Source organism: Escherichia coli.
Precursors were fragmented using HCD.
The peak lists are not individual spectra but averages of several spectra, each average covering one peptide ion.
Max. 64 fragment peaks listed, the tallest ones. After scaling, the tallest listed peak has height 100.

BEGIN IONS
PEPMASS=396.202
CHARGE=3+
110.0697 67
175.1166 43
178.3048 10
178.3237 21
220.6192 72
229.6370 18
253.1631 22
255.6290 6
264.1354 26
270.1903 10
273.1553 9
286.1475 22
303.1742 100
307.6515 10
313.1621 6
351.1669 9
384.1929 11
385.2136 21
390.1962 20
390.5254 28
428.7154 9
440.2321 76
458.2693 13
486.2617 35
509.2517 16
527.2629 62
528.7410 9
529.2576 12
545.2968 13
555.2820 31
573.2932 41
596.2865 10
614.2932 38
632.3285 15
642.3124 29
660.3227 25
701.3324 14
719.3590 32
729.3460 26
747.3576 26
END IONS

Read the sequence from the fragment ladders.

Precursor m/z = 396.202, charge = 3+, neutral mass = 1185.584 Da.

With water plus a proton (19.018) as the starting point, the y ladder from the C-terminus reads:
y1 175.1166: +156.0988 = R
y2 303.1742: +128.0576 = Q
y3 440.2321: +137.0579 = H
y4 527.2629: +87.0308 = S
y5 614.2932: +87.0303 = S
y6 701.3324: +87.0392 = S
What is left from the last y ion to MH+: 485.26 = residues not identified by this step

b series, reading in from the N-terminus, initial value a proton (1.007):
b2 270.1903: +269.1830 = a gap (could be L/I + R, in either order)
b3 385.2136: +115.0233 = D
b4 486.2617: +101.0481 = T
b5 573.2932: +87.0315 = S
b6 660.3227: +87.0295 = S
b7 747.3576: +87.0349 = S
Remainder from the last b ion to MH+ minus water: 421.22 = residues not identified by this step

Reading, N- to C-terminus: <gap 269.1830>DTSSSHQR (unresolved stretches are given as masses).

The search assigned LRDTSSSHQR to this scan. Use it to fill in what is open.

The gap of 269.1830 is LR, calculated 269.185.
Calculated mass 1185.585 Da; observed 1185.584 Da.

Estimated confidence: 99%
Peak labels: 303.1742: y(2), 440.2321: y(3), 220.6192: y(3)²⁺, 110.0697: immonium H, 527.2629: y(4), 175.1166: y(1), 573.2932: b(5), 614.2932: y(5), 486.2617: b(4), 719.3590: a(7), 555.2820: b(5)-H2O, 642.3124: b(6)-H2O, 390.5254: precursor-NH3³⁺, 729.3460: b(7)-H2O, 264.1354: y(4)²⁺, 747.3576: b(7), 660.3227: b(6), 286.1475: y(2)-NH3, 253.1631: b(2)-NH3, 385.2136: b(3), 390.1962: precursor-H2O³⁺, 509.2517: y(4)-H2O, 632.3285: a(6), 701.3324: y(6), 545.2968: a(5), 458.2693: a(4), 596.2865: y(5)-H2O, 307.6515: y(5)²⁺, 270.1903: b(2), 528.7410: y(9)-NH3²⁺, 351.1669: y(6)²⁺